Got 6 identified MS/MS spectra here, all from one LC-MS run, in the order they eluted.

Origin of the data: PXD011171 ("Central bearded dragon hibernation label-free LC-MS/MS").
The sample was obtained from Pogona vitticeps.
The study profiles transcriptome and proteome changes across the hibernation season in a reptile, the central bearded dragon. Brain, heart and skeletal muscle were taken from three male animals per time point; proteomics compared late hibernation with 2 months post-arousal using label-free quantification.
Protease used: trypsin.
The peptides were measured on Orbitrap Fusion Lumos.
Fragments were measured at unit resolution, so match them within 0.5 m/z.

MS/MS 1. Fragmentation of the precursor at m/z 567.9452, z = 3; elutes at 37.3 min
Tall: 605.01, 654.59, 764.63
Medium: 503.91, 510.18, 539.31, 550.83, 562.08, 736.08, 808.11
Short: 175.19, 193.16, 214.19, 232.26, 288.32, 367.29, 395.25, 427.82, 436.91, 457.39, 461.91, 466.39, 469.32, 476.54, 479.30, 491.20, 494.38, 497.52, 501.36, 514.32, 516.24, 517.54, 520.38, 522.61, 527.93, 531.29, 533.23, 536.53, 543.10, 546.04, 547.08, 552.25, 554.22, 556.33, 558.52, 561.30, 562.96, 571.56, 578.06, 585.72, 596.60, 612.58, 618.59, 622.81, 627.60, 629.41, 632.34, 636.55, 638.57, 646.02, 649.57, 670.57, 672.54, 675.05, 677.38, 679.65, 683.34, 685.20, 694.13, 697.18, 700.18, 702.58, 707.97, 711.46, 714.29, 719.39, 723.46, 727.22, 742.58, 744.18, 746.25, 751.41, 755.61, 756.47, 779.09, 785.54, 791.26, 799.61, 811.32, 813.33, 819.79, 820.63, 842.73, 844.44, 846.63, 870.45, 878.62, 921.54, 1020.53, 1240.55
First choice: SSGYVSDKMSSREIR
ID confidence: very high, 99%
Elemental formula: C69H116N22O26S; Precursor error: -0.8 ppm; Bonds covered: 7 of 14; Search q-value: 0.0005
Annotation:
- 764.63: y13(2+) or b14(2+)
- 654.59: y11(2+)
- 605.01: y10(2+)
- 539.31: y14(3+)
- 510.18: y13(3+) or b14(3+)
- 736.08: y12(2+)
- 503.91: y8(2+)
- 808.11: y14(2+)
- 556.33: b11-18(2+) or y4-17
- 491.20: y12(3+)
- 175.19: y1 or b2
- 367.29: a4
- 288.32: y2
- 395.25: b4
- 878.62: y7
- 494.38: b5
- 232.26: b3

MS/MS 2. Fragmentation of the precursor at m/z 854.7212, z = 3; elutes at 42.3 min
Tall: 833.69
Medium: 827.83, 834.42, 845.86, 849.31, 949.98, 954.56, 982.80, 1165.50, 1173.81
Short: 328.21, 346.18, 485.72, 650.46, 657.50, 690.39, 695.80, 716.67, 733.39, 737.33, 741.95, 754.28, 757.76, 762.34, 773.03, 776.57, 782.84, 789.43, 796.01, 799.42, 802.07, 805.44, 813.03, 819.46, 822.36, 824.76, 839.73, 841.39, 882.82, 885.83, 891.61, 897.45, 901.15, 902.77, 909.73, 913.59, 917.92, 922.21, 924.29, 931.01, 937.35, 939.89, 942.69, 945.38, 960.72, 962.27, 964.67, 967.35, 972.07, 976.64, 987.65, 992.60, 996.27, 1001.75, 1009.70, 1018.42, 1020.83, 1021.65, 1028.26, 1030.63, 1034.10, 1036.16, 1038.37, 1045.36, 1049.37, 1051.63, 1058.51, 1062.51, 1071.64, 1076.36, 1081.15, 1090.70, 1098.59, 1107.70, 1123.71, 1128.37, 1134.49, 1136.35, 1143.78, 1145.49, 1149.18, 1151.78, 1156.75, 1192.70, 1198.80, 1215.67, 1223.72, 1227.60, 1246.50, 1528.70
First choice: GM[+15.9949]SADRERDENSFSLNSTTSSVR
ID confidence: high, 90%
Elemental formula: C100H164N34O43S; Precursor error: +0.2 ppm; Bonds covered: 4 of 22; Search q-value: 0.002
Annotation:
- 834.42: y8-17
- 1051.63: y10
- 1528.70: y14
- 737.33: y7
- 650.46: y6

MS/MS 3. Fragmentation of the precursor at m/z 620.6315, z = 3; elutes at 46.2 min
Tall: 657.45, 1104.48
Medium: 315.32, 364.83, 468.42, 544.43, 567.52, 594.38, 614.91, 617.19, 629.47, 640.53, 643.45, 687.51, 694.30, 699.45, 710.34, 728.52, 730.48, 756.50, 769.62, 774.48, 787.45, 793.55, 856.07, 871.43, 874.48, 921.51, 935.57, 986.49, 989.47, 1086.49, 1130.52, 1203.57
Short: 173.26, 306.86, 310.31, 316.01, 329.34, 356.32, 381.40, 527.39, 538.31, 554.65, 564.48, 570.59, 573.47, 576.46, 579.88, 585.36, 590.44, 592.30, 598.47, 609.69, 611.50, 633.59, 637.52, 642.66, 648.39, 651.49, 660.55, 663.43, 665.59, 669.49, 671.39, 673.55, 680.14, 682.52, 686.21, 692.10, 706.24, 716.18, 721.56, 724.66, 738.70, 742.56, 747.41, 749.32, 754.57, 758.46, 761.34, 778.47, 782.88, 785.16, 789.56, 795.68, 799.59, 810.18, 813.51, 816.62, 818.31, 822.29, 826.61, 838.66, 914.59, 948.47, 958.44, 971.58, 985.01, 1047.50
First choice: SGRENIVDDSGYVSAYK
ID confidence: very high, 99%
Elemental formula: C79H122N22O30; Precursor error: +1.6 ppm; Bonds covered: 12 of 16; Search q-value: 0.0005
Annotation:
- 657.45: b6
- 1104.48: y10
- 787.45: y7
- 468.42: y4
- 544.43: b5
- 874.48: y8
- 989.47: y9
- 756.50: b7
- 567.52: y5
- 730.48: y6
- 871.43: b8
- 1130.52: b11
- 986.49: b9
- 614.91: prec-18(3+)
- 1203.57: y11
- 329.34: b6(2+)
- 716.18: y13(2+)
- 310.31: y2
- 381.40: y3

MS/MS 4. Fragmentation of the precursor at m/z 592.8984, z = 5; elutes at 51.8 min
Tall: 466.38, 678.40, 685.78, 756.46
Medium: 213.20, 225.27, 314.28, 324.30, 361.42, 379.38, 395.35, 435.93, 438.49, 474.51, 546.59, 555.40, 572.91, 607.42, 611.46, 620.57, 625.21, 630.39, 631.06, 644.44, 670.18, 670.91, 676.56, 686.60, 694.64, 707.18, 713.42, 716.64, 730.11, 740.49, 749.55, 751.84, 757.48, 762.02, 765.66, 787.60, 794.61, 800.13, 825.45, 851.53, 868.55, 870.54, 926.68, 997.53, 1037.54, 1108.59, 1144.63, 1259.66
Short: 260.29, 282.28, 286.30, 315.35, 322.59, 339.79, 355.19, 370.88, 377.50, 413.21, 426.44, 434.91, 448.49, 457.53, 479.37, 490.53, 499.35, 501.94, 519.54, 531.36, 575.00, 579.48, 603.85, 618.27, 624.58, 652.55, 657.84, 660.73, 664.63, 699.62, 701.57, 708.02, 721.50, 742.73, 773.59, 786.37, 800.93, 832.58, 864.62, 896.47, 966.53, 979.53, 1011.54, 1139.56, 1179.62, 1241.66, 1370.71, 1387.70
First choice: SHVAAPDFQRPPQAAQDFEQEHLTIK
ID confidence: very high, 99%
Elemental formula: C131H198N38O41; Precursor error: -0.7 ppm; Bonds covered: 23 of 25; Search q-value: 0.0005
Annotation:
- 466.38: b5
- 678.40: b7
- 762.02: y19(3+)
- 395.35: b4
- 997.53: y8
- 1259.66: y10
- 868.55: y7
- 716.64: b13(2+)
- 324.30: b3
- 555.40: b10(2+)
- 225.27: b2
- 694.64: y11(2+)
- 572.91: y9(2+)
- 765.66: y13(2+)
- 751.84: b14(2+)
- 670.18: y17(3+)
- 1144.63: y9
- 740.49: y6
- 730.11: y12(2+)
- 630.39: y10(2+)
- 611.46: y5
- 825.45: b8
- 361.42: y3
- 851.53: b16(2+) or y7-17
- 474.51: y4
- 926.68: y16(2+)
- 787.60: b15(2+)
- 1387.70: y11
- 832.58: y21(3+)
- 413.21: b8(2+)
- 979.53: y8-18
- 434.91: y7(2+)
- 499.35: y8(2+)
- 282.28: b6(2+)
- 1370.71: y11-17
- 260.29: y2
- 652.55: b12(2+)
- 618.27: y16(3+)
- 339.79: b7(2+)
- 1241.66: y10-18
- 603.85: b11(2+)

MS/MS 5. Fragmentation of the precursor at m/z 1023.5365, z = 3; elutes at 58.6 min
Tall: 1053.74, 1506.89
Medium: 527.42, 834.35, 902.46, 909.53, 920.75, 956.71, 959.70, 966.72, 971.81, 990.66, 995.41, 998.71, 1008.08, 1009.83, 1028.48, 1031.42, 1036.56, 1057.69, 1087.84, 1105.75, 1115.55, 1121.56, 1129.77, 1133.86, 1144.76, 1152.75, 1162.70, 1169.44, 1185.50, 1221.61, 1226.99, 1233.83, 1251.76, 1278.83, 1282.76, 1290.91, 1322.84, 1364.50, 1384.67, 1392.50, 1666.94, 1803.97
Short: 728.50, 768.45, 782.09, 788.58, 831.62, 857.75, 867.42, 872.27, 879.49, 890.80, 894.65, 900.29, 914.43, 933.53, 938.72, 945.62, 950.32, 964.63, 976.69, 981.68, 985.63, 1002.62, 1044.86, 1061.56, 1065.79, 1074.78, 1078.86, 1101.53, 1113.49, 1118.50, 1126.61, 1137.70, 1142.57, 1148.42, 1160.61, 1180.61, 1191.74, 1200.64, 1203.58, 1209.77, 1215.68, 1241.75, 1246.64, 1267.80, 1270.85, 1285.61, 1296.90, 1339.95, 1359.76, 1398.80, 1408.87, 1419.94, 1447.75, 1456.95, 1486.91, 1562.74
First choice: GVQGFQDYIEKHC[+57.0215]PSAVVPVELQKLAR
ID confidence: very high, 99%
Elemental formula: C137H218N38O40S; Precursor error: -1.2 ppm; Bonds covered: 17 of 26; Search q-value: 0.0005
Annotation:
- 1053.74: y9
- 1506.89: y14
- 1392.50: y24(2+)
- 1152.75: y10
- 1251.76: y11
- 1290.91: y22(2+)
- 966.72: y17(2+)
- 1169.44: y20(2+)
- 1364.50: y23(2+)
- 1384.67: b12-18
- 1233.83: y11-18
- 1666.94: y15
- 1087.84: y19(2+)
- 1322.84: y12
- 909.53: b16(2+)
- 956.71: y8
- 902.46: y16(2+)
- 1031.42: y18(2+)
- 527.42: y9(2+)
- 1803.97: y16
- 1456.95: y25(2+)
- 782.09: b13(2+)
- 1447.75: b26(2+) or y25-18(2+)
- 728.50: y6
- 867.42: a8
- 1562.74: b13
- 938.72: y8-18
- 900.29: b16-18(2+)

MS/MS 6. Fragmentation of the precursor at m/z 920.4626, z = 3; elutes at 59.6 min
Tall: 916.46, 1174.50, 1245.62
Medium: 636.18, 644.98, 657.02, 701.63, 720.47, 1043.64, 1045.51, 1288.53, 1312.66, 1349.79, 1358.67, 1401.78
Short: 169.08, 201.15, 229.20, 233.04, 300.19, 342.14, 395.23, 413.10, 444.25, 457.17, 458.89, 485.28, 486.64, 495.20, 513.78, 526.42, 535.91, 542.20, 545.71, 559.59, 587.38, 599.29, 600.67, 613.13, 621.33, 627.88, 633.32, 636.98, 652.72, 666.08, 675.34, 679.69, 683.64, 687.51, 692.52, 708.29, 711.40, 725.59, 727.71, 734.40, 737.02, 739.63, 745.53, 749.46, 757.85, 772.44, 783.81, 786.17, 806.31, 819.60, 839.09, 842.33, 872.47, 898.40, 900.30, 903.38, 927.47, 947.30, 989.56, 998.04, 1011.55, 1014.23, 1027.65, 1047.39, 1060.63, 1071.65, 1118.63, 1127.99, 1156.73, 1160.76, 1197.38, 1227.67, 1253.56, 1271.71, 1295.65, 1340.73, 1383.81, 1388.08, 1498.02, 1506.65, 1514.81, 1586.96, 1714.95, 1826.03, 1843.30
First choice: QKEVNENFAIDLIAEEPVSEVETR
ID confidence: very high, 99%
Elemental formula: C119H191N31O44; Precursor error: -0.1 ppm; Bonds covered: 15 of 23; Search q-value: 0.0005
Annotation:
- 916.46: y8
- 1245.62: y11
- 1174.50: y10
- 644.98: b11(2+)
- 1045.51: y9
- 1358.67: y12
- 720.47: y6
- 1288.53: b11
- 1401.78: b12
- 701.63: b12(2+)
- 1043.64: b9-17
- 1271.71: b11-17
- 1060.63: b9
- 1586.96: y14
- 1514.81: b13
- 633.32: y5
- 1227.67: y11-18
- 711.40: b6-17
- 989.56: b8
- 1714.95: b15
- 819.60: y7
- 842.33: b7
- 485.28: b4
- 229.20: a2
- 599.29: b5